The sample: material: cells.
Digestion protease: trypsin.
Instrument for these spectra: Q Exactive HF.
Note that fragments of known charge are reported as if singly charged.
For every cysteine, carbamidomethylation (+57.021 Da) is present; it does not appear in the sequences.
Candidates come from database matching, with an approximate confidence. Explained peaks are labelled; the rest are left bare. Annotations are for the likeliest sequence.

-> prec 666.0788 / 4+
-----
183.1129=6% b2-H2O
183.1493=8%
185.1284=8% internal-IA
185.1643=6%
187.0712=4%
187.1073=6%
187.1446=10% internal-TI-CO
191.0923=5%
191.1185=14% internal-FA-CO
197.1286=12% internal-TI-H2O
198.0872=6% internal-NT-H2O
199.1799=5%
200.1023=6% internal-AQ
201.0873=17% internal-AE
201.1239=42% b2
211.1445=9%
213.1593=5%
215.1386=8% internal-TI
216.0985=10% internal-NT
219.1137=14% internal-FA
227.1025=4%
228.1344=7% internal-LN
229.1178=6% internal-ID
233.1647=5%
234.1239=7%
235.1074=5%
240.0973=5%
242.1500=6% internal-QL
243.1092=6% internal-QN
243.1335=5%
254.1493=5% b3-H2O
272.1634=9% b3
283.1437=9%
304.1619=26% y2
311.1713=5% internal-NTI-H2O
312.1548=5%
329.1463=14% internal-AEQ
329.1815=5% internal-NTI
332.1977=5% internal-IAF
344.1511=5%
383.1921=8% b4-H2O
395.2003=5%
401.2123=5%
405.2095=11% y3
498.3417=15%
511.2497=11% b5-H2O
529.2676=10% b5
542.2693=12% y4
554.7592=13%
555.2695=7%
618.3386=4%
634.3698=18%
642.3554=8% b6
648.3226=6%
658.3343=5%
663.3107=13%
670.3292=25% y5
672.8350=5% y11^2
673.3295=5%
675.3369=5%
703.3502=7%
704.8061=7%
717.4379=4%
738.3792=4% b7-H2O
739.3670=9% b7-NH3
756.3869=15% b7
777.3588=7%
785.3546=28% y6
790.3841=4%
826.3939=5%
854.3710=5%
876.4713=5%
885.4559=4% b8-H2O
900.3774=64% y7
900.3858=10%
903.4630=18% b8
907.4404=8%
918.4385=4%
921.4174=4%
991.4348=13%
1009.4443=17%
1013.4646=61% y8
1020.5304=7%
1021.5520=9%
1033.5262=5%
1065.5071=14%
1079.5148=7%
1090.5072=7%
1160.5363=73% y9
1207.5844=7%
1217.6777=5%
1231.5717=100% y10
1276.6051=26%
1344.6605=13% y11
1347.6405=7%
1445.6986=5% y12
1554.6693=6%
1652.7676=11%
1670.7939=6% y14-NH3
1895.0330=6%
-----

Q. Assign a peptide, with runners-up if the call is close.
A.
1. TVAEQLNFAQNTIAFIDDQHTER, probability 99%

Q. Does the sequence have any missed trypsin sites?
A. None were missed.

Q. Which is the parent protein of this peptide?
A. Methoxymalonate biosynthesis protein (SRIMR7_12715, A0ABY3YZ74), residues 105 to 127.

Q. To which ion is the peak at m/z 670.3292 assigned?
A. Peak at m/z 670.3292, assigned y5: the last 5 residues (QHTER), charge 1+.

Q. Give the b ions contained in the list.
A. b2, b3, b5, b6, b7 and b8.